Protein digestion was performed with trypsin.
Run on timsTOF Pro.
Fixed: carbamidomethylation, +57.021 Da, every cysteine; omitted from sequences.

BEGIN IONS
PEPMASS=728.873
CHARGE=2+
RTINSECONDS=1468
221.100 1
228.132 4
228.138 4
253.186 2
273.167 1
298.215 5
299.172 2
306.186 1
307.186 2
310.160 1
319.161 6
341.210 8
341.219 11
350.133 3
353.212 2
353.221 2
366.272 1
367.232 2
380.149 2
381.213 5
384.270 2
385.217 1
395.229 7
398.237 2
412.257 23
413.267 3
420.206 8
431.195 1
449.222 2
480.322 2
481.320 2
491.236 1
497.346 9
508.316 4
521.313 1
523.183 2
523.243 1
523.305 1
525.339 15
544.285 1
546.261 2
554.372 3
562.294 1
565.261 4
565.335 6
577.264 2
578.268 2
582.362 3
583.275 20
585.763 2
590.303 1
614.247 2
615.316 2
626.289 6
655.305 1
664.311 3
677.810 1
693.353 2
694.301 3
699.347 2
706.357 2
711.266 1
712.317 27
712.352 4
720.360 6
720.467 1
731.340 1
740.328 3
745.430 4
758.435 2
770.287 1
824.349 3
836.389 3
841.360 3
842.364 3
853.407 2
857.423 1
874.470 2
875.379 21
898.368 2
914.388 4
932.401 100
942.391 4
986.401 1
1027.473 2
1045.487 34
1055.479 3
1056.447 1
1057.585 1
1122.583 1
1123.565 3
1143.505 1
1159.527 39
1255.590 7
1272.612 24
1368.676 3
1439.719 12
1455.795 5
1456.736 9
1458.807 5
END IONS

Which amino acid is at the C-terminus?
Lysine, symbol K.

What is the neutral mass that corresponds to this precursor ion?
1455.731 Da, the result of (m/z minus 1.00728) times 2.

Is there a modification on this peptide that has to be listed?
No, there is none to report.

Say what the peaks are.
932.40 is y(8); 1159.53 is y(10); 1045.49 is y(9); 712.32 is y(6); 1272.61 is y(11); 412.26 is b(4); 875.38 is y(7); 583.28 is y(5); 525.34 is b(5); 341.22 is int. ILN; 497.35 is a(5); 1456.74 is precursor; 420.21 is y(4); 395.23 is b(4)-NH3; 1255.59 is y(11)-NH3; 720.36 is precursor-NH3++; 319.16 is y(3); 565.34 is b(6)-NH3; 298.22 is b(3); 508.32 is b(5)-NH3; 914.39 is y(8)-H2O; 565.26 is y(5)-H2O; 745.43 is b(7); 1368.68 is y(12)-NH3; 694.30 is y(6)-H2O; 582.36 is b(6); 350.13 is int. GYE; 693.35 is y(12)++; 1027.47 is y(9)-H2O; 874.47 is b(8); 380.15 is int. YTD; 398.24 is int. LNLG; 523.24 is y(9)++

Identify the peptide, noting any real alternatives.
AILNLGYEYTDGK
Confidence in the match: secure, 99%

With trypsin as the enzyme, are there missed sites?
No, none.

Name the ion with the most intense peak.
mz=932.401; ion=y(8); description=the last 8 residues (GYEYTDGK), charge 1+

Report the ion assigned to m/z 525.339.
Ion b(5) is the peak at m/z 525.339: the first 5 residues (AILNL), charge 1+.